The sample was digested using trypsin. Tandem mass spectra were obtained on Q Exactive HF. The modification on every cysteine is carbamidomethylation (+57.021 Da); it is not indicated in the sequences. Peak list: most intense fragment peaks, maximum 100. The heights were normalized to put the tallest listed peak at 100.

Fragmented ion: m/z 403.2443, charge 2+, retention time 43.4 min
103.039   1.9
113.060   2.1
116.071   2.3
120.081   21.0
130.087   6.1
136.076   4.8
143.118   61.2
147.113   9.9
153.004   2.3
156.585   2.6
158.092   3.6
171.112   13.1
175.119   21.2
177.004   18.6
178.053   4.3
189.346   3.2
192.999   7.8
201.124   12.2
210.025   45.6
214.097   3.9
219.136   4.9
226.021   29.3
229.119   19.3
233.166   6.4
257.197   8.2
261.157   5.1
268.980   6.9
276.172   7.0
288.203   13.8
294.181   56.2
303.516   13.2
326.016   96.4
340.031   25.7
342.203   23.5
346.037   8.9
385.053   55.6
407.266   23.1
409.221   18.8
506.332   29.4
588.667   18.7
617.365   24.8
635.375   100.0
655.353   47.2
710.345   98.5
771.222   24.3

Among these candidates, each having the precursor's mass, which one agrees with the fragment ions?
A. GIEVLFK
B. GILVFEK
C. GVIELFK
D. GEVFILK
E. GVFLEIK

A; GIEVLFK.

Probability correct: 99%
Peak annotations: 120.08 is immonium F; 130.09 is y1-NH3; 143.12 is a2; 147.11 is y1; 171.11 is b2; 276.17 is y2-H2O; 294.18 is y2; 342.20 is int. IEV; 407.27 is y3; 506.33 is y4; 617.37 is y5-H2O; 635.38 is y5